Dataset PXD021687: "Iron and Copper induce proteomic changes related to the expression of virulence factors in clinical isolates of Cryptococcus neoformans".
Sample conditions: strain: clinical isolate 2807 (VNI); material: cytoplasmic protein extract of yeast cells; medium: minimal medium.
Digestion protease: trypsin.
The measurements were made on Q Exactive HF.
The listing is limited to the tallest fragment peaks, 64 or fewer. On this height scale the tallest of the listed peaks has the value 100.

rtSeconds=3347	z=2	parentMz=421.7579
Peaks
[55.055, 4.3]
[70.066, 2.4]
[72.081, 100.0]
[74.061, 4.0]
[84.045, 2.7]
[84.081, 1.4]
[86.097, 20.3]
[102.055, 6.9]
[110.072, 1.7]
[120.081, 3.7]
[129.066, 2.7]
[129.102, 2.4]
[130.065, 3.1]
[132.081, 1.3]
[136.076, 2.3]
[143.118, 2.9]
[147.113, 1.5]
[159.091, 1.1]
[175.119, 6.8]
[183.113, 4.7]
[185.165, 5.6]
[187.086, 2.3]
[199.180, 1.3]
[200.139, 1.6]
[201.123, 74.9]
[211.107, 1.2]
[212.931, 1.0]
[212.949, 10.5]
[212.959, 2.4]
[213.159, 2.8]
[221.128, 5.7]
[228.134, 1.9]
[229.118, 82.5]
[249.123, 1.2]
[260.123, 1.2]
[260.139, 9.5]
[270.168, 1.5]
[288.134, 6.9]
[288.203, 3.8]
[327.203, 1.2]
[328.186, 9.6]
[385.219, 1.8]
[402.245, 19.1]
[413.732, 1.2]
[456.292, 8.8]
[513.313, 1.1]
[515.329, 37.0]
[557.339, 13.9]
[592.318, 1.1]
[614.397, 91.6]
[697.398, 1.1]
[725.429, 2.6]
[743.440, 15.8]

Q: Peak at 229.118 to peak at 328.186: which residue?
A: The residue matching the gap of 99.068 is valine (V), residue mass 99.068.

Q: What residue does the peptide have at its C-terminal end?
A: R = arginine.

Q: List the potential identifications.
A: VEVINLR 0.99

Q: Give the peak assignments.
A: 72.081 immonium V | 84.045 immonium E-H2O | 86.097 immonium L/I | 102.055 immonium E | 175.119 y1 | 185.165 int. VI-CO | 200.139 int. IN-CO | 201.123 a2 | 211.107 b2-H2O | 213.159 int. VI | 228.134 int. IN | 229.118 b2 | 288.203 y2 | 327.203 int. VIN | 328.186 b3 | 385.219 y3-NH3 | 402.245 y3 | 515.329 y4 | 614.397 y5 | 725.429 y6-H2O | 743.440 y6

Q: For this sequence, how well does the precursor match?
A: Calculated m/z 421.7584 implies an error of -1.1 ppm.

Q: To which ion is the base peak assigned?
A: Peak at m/z 72.081, assigned immonium V: the immonium ion of valine.

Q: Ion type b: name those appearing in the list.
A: b2 and b3.

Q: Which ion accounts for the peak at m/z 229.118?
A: m/z: 229.118 | Ion: b2 | Description: the first 2 residues (VE), charge 1+